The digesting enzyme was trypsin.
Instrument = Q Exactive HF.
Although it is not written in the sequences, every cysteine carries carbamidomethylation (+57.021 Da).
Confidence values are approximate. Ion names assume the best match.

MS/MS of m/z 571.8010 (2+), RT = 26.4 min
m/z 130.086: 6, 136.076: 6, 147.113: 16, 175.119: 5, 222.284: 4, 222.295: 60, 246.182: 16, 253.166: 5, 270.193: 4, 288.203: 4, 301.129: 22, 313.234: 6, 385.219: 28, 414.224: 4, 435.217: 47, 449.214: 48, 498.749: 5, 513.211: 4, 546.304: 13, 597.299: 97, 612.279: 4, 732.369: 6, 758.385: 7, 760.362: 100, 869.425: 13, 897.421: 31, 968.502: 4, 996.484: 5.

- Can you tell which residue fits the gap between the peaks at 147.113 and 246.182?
  It works out to 99.069, which fits valine (V) (residue mass 99.068).

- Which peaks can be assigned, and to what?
  y1 +K: 147.113
y2 +V: 246.182
y4 +YH: 546.304
y6 +PD: 758.385
b2 +IR: 270.193
b3 +D: 385.219
b5 +PD: 597.299
b6 +Y: 760.362
b7 +H: 897.421
b7²⁺: 449.214
b8 +V: 996.484
b8²⁺: 498.749
y1-NH3: 130.086
b2-NH3: 253.166
a6: 732.369
a7: 869.425
a8: 968.502
int. YH: 301.129
int. PDYH: 513.211
int. PDYHV: 612.279
Y immonium: 136.076

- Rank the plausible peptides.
  1. IRDPDYHVK, 99%

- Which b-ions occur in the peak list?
  b2, b3, b5, b6, b7 and b8.

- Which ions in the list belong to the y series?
  y1, y2, y4 and y6.

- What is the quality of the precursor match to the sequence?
  Since the calculated m/z is 571.8013, the error works out to -0.5 ppm.